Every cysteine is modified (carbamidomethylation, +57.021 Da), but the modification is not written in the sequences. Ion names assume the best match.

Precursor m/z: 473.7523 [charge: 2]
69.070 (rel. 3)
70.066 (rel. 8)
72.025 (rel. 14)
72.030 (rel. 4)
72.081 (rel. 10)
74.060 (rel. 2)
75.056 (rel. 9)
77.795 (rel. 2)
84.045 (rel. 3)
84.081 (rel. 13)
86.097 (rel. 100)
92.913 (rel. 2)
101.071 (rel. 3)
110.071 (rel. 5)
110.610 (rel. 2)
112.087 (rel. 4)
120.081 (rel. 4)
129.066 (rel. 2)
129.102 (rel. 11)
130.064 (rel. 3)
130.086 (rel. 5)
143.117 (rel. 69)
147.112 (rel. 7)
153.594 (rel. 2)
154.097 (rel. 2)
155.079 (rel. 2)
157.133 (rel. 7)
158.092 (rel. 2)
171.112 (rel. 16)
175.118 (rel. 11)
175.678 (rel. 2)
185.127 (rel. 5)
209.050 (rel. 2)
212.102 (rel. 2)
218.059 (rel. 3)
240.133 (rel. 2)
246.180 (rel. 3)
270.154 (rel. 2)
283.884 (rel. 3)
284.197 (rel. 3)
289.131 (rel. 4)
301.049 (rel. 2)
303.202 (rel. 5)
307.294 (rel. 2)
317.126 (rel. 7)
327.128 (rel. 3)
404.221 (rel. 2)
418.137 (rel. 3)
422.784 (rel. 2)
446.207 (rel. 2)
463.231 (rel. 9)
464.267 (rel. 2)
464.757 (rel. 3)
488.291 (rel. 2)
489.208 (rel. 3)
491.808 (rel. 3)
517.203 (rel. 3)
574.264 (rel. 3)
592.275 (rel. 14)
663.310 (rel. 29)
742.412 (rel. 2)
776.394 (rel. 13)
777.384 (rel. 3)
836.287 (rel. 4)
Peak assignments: {"y1": 147.112, "y2": 246.180, "y3": 303.202, "y4": 463.231, "y5": 592.275, "y6": 663.310, "y7": 776.394, "b2": 171.112, "b3": 284.197, "y1-H2O": 129.102, "y1-NH3": 130.086, "y4-NH3": 446.207, "y5-H2O": 574.264, "a2": 143.117, "int IA-CO": 157.133, "int IA": 185.127, "int CG": 218.059, "int CGV": 317.126, "int AECG": 418.137, "Imm-V": 72.081, "Imm-E-H2O": 84.045, "Imm-K-NH3": 84.081, "Imm-L/I": 86.097}
Putative peptide: GIIAECGVK (99%)
Modifications: only the fixed ones
Mass error: -5.6 ppm
Intensity explained: 70%
Backbone bonds with an ion: 7 of 8
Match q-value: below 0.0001
From protein: Polyribonucleotide nucleotidyltransferase (pnp, A0A0K2GJQ2)
Species: Nitrospira moscoviensis
Measured neutral mass: 945.490 Da
Stretches of unproven order: G1-I2

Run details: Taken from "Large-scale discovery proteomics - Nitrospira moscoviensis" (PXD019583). Source species: Nitrospira moscoviensis. Sample conditions: run type: fraction series; strain: M-1; genome: NZ_CP011801.1; material: cells; medium: NOB mineral salts medium with nitrite; setting: membrane bioreactor, steady state; extract: soluble protein fraction, high pH reversed-phase fractionated; fraction: high pH fraction 8. enzyme=trypsin. MS/MS acquired on Q Exactive.